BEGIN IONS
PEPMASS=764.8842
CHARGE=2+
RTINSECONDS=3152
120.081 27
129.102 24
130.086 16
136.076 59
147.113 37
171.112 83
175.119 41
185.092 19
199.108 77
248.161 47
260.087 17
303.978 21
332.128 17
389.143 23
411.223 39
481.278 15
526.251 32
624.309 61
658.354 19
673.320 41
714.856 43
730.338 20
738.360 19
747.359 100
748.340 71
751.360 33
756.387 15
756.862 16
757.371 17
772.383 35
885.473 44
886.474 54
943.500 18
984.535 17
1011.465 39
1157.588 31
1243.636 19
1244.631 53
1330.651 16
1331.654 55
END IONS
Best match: TPSSD[Carbamidomethyl]VLVFDYTK 0.75
Interpreted peaks: 171.112 = a(2), 199.108 = b(2), 136.076 = imm. Y, 248.161 = y(2), 885.473 = y(7), 673.320 = y(5), 411.223 = y(3), 147.113 = y(1), 772.383 = y(6), 526.251 = y(4), 120.081 = imm. F, 129.102 = y(1)-18, 1243.636 = y(10), 185.092 = int PS, 260.087 = int SD[Carbamidomethyl], 757.371 = b(7), 984.535 = y(8), 130.086 = y(1)-17, 1330.651 = y(11)

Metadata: The sample is from Homo sapiens. Cleaved with trypsin. Fragmentation was carried out by HCD, with Q Exactive as the instrument.